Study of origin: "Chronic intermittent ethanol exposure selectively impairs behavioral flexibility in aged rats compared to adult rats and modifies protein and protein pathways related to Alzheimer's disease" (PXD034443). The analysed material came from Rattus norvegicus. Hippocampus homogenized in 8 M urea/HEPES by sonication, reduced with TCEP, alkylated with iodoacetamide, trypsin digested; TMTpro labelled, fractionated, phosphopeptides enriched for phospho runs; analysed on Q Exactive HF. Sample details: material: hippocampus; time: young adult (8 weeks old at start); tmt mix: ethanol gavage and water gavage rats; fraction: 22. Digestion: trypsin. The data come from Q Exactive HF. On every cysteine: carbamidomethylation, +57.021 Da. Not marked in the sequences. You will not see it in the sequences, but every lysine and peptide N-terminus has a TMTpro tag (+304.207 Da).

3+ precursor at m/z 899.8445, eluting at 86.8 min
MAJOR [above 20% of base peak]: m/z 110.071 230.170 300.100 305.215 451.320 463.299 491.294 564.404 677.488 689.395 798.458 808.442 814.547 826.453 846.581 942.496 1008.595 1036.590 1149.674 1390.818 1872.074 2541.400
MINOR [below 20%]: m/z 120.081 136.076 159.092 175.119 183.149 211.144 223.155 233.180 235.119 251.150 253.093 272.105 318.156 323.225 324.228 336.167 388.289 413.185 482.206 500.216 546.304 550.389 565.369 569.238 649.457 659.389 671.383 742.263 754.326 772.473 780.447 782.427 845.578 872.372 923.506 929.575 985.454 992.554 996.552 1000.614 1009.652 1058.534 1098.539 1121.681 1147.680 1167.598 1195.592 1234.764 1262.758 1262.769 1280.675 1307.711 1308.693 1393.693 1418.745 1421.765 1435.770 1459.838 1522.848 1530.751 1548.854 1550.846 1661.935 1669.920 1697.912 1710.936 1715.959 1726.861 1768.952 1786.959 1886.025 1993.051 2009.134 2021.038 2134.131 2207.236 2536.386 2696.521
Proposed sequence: WPTHPLLIQCFADHILK (99%)
Elemental formula: C115[13C]14H199N27[15N]4O29S; Intensity explained: 75%; Bonds covered: 15 of 16; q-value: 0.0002; Residues whose order the peaks leave open: P2-T3
Explained peaks:
y1: 451.320
y2: 564.404
y3: 677.488
y4: 814.547
y5: 929.575
y6: 1000.614
y7: 1147.680
y8: 1307.711
y9: 1435.770
y10: 1548.854
y11: 1661.935
y13: 1872.074
y14: 2009.134
y16: 2207.236
b1: 491.294
b3: 689.395
b4: 826.453
b5: 923.506
b6: 1036.590
b7: 1149.674
b8: 1262.758
b9: 1390.818
b10: 1550.846
b11: 1697.912
b12: 1768.952
b13^2+: 942.496
b14: 2021.038
b15: 2134.131
y9-NH3: 1418.745
y14-NH3^2+: 996.552
b3-H2O: 671.383
b4-H2O: 808.442
a1: 463.299
a4: 798.458
a6: 1008.595
a7: 1121.681
a8: 1234.764
a10: 1522.848
a11: 1669.920
a14: 1993.051
internal PL-CO: 183.149
internal PL: 211.144
internal HI-CO: 223.155
internal HP: 235.119
internal HI: 251.150
internal DH: 253.093
internal PTH-H2O: 318.156
internal PLL: 324.228
internal PTH: 336.167
internal PTHPL: 546.304
internal PLLIQ: 565.369
internal PTHPLL: 659.389
Imm-H: 110.071
Imm-F: 120.081
Imm-W: 159.092
cleaved tag: 305.215